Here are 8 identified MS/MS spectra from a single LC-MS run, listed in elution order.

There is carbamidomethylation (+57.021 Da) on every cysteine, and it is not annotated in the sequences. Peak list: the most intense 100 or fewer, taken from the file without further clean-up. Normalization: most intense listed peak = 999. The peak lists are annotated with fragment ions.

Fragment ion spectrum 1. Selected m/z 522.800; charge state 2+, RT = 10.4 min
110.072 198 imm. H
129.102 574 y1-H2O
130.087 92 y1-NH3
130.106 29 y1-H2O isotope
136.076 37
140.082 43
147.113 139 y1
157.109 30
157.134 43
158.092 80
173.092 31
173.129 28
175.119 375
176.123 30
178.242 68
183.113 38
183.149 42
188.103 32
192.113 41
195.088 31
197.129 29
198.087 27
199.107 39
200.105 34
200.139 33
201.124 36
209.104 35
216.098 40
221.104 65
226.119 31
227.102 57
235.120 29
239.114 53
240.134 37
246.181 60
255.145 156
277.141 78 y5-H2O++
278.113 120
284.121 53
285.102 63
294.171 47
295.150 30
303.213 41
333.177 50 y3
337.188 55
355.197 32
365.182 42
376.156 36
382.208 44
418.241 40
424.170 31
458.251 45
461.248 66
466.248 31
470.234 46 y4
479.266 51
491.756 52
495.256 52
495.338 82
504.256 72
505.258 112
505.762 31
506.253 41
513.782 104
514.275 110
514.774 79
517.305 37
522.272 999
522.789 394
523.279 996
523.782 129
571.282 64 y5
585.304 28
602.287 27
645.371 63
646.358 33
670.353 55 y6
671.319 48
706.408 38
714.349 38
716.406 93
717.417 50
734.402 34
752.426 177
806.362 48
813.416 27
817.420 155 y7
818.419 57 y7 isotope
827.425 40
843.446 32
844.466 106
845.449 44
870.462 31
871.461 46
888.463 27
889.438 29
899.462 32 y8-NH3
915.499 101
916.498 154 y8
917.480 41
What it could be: {"KVFVTHGEK": "high"}
Likely also present: KAQAQVTAAR, 2+, precursor 522.30. Ions: y1 = 175.12, b2 = 200.14, y4 = 418.24, y6 = 645.37, y7 = 716.41, y8 = 844.47, y9 = 915.50

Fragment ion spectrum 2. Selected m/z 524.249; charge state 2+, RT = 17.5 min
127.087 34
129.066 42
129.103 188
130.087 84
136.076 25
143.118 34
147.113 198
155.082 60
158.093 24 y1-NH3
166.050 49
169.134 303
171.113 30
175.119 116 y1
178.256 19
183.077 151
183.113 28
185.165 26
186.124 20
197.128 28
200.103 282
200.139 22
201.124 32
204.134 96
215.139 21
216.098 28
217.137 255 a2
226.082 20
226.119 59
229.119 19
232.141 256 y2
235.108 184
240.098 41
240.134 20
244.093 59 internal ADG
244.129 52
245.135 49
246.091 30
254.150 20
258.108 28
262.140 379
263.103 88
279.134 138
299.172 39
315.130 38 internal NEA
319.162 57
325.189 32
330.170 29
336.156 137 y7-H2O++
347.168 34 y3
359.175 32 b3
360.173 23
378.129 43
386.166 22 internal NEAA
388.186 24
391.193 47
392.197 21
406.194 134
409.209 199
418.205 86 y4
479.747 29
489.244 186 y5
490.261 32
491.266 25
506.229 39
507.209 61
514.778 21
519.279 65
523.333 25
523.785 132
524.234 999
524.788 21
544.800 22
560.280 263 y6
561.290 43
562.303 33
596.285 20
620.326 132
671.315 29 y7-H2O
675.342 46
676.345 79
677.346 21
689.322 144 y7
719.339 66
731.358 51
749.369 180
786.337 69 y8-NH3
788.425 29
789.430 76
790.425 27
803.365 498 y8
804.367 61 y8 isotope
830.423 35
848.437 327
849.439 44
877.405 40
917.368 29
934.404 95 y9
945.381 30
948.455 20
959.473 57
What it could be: {"LMNEAAADGR": "very high"}
Likely also present: EQINAVSER, 2+, precursor 523.27. Ions: b2 = 258.11, y3 = 391.19, y4 = 490.26, y6 = 675.34, y7 = 788.43

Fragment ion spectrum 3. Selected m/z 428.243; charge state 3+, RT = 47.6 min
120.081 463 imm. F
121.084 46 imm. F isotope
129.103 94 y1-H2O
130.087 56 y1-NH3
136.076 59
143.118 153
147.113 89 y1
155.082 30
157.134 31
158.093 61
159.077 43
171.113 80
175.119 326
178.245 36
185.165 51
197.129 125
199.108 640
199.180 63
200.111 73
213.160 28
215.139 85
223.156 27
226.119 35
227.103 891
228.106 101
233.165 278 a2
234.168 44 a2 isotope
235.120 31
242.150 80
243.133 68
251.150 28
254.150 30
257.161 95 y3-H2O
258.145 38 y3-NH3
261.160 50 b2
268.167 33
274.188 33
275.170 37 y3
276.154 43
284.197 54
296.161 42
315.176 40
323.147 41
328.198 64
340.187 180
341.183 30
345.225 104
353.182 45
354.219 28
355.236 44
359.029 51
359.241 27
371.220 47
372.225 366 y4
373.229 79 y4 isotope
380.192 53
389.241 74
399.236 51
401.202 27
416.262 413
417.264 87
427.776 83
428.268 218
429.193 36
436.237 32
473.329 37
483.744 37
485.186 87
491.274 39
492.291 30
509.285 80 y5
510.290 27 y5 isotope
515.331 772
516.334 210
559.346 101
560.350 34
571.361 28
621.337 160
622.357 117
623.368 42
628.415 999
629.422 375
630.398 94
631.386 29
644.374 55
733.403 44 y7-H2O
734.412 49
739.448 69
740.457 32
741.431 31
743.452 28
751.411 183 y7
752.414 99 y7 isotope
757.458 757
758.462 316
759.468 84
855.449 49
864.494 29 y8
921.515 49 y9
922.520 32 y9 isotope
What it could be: {"FLTGIEIHPGAK": "very high"}

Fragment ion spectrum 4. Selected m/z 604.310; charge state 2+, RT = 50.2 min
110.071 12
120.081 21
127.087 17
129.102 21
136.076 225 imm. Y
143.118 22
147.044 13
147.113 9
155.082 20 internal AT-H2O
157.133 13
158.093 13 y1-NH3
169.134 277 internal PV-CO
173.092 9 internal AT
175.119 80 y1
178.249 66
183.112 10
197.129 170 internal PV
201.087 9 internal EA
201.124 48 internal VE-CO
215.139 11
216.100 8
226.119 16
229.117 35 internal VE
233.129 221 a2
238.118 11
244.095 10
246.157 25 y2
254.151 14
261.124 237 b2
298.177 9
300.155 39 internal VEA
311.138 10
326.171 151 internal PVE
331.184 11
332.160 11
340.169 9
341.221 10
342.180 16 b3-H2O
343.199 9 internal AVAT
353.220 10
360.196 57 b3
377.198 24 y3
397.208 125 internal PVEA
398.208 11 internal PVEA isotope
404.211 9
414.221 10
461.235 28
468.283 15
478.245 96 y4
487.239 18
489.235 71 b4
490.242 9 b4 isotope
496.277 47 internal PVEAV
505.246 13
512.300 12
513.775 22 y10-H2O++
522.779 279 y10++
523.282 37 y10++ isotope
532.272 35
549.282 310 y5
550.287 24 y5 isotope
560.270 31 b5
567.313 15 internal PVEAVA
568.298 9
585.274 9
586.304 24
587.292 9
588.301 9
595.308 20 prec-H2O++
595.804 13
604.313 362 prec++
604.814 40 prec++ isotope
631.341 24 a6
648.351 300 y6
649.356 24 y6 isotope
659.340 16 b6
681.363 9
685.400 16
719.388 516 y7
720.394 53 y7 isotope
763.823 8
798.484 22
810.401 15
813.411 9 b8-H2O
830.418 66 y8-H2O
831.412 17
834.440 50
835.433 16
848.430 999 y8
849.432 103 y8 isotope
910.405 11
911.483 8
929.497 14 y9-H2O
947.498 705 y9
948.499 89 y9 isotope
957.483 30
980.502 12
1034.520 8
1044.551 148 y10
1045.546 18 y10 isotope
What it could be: {"YPVEAVATMAR": "very high"}

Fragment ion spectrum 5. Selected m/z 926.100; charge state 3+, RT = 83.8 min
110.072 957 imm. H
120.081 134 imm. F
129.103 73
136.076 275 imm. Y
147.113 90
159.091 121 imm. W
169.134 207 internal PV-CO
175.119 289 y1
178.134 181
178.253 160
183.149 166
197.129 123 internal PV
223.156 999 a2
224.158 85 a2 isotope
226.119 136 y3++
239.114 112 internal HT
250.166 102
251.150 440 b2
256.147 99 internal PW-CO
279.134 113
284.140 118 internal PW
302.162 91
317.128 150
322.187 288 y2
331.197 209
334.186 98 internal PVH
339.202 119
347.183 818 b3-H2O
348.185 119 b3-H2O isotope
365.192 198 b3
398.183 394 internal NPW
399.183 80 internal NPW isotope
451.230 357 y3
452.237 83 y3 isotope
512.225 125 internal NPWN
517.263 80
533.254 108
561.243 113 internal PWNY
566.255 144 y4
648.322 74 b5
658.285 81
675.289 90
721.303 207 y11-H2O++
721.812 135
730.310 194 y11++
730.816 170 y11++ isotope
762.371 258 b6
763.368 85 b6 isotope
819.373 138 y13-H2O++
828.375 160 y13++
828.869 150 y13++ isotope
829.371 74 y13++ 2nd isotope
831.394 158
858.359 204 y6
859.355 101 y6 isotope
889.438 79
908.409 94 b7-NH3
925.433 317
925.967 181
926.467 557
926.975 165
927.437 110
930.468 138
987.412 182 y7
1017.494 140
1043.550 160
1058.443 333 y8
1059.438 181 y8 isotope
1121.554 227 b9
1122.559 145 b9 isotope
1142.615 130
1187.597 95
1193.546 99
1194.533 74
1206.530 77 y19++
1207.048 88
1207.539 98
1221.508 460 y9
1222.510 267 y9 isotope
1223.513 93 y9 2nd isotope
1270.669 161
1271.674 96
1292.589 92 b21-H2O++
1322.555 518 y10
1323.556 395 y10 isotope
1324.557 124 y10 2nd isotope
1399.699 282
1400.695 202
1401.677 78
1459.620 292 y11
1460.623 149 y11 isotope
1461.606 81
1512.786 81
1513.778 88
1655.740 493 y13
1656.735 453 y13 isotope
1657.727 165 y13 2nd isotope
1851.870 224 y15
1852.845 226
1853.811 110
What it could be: {"HINPWNYPVPVHTYAEYEDEFR": "very high"}

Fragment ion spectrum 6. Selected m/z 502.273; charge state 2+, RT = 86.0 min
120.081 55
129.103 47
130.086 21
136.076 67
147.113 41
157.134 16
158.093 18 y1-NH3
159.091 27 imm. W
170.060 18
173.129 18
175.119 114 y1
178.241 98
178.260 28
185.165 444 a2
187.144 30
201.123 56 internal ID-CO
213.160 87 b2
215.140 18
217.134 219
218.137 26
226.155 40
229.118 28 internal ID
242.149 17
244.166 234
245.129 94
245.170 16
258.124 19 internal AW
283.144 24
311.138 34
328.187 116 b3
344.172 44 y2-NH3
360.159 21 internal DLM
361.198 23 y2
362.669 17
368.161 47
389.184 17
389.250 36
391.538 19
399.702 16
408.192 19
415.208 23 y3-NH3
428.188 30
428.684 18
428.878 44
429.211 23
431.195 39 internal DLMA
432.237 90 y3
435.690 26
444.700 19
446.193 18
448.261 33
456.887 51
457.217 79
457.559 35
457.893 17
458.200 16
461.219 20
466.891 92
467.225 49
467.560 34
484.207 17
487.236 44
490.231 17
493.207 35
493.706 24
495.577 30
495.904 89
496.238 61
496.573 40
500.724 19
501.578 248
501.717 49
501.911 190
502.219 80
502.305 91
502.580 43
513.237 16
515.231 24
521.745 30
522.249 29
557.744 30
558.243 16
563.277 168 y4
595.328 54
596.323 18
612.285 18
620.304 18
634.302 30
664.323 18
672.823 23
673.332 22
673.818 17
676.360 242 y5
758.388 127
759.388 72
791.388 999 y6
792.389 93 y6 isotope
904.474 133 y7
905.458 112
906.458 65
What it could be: {"VIDLMAWR": "very high"}

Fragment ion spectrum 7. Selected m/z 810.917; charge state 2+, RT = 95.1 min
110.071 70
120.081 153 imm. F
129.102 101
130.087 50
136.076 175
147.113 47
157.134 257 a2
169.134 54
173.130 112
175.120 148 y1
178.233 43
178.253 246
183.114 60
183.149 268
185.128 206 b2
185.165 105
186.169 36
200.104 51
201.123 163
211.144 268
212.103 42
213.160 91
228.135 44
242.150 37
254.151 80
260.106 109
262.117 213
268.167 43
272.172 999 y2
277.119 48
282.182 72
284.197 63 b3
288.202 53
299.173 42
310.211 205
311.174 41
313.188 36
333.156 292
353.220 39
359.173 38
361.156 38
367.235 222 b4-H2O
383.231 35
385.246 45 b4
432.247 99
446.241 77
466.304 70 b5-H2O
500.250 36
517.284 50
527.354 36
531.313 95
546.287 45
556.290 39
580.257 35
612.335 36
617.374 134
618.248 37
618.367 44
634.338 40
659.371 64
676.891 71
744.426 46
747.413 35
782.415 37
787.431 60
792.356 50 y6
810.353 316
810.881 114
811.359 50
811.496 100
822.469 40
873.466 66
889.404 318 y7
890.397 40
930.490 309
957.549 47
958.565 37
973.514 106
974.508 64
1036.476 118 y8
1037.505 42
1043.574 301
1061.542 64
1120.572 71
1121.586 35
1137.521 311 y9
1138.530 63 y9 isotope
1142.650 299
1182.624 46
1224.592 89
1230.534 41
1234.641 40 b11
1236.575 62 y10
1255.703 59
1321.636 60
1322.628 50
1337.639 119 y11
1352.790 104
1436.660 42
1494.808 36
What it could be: {"AIVTVTFPFEEDPR": "very high"}

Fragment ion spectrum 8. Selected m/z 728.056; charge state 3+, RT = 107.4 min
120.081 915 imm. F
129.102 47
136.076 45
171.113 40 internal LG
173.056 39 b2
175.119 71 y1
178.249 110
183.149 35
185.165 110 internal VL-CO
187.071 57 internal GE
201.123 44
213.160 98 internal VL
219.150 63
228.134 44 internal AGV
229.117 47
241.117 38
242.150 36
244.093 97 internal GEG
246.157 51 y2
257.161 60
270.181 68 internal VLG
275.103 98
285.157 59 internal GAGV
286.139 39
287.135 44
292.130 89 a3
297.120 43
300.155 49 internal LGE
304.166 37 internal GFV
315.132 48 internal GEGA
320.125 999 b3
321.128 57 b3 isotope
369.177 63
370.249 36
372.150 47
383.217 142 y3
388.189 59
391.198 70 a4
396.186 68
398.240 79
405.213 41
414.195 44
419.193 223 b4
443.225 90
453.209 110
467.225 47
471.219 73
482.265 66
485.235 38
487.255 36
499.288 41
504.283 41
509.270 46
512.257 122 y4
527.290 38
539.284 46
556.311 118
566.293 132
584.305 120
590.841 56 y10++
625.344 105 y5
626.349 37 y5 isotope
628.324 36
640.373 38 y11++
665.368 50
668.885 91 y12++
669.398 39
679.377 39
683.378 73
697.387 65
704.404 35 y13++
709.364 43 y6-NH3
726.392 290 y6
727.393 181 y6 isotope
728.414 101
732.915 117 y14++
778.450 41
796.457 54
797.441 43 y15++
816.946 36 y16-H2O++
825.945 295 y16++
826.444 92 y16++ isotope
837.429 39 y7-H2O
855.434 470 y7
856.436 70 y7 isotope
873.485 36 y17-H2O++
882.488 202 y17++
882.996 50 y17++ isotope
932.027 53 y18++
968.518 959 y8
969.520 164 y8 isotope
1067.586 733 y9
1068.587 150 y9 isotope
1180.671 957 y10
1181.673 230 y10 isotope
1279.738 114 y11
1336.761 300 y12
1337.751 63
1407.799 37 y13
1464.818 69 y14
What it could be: {"DGFVLGEGAGVLVLETLEHAR": "very high"}

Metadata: Sample from Moorella thermoacetica ATCC 39073. Proteins extracted with 1% SDS and 8 M urea, sonicated, trypsin digested, C18 spin column cleanup; EASY-nano-LC 1200 coupled to Orbitrap Fusion Lumos, DDA, label-free. Sample details: strain: ATCC 39073. The protein sample was treated with trypsin for digestion. Instrument used: Orbitrap Fusion Lumos. Fragmentation used: HCD.